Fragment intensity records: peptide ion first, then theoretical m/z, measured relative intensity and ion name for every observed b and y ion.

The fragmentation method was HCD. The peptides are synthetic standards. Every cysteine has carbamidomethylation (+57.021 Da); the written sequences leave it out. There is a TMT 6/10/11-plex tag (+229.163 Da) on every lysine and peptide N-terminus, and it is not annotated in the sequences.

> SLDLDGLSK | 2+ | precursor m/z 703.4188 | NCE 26
(317.202,170) b_1
(376.276,160) y_1
(430.286,140) b_2
(463.308,230) y_2
(545.313,780) b_3
(576.392,40) y_3
(633.413,1000) y_4
(658.397,150) b_4
(748.440,210) y_5
(773.424,870) b_5
(830.446,70) b_6
(861.524,550) y_6
(943.530,130) b_7
(976.551,150) y_7
(1030.562,80) b_8
(1089.635,100) y_8

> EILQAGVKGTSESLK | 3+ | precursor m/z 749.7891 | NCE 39
(359.213,1000) b_1
(376.276,960) y_1
(472.297,820) b_2
(489.360,180) y_2
(576.392,310) y_3
(585.381,420) b_3
(649.416,280) b_8++
(654.400,210) y_8++
(677.927,110) b_9++
(705.434,200) y_4
(713.440,480) b_4
(728.450,150) b_10++
(732.445,260) y_10++
(767.964,250) y_11++
(784.477,270) b_5
(792.466,170) y_5
(831.993,200) y_12++
(836.488,190) b_12++
(841.498,210) b_6
(880.004,140) b_13++
(888.535,260) y_13++
(893.514,90) y_6
(936.546,90) b_14++
(940.567,140) b_7
(945.077,140) y_14++
(950.536,320) y_7

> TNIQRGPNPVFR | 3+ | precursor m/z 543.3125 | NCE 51
(175.119,710) y_1
(259.658,10) y_4++
(322.187,140) y_2
(331.218,320) b_1
(421.256,70) y_3
(421.756,90) b_5++
(445.261,1000) b_2
(450.267,110) b_6++
(498.793,30) b_7++
(518.309,290) y_4
(555.815,310) b_8++
(558.345,240) b_3
(604.341,30) b_9++
(632.352,70) y_5
(649.360,10) y_11++
(686.403,150) b_4
(729.404,90) y_6
(786.426,180) y_7
(1110.622,20) b_8

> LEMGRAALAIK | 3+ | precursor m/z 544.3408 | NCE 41
(343.254,277) b_1
(376.276,1000) y_1
(408.734,287) b_5++
(444.252,53) b_6++
(472.297,500) b_2
(479.771,74) b_7++
(486.332,21) y_7++
(489.360,606) y_2
(514.843,32) y_8++
(536.313,160) b_8++
(560.397,830) y_3
(571.831,255) b_9++
(580.363,245) y_9++
(603.337,245) b_3
(628.373,96) b_10++
(644.884,170) y_10++
(660.359,192) b_4
(673.481,319) y_4
(744.518,213) y_5
(815.555,234) y_6
(887.497,32) b_6
(958.534,32) b_7
(1071.618,64) b_8
(1142.655,106) b_9
(1255.739,32) b_10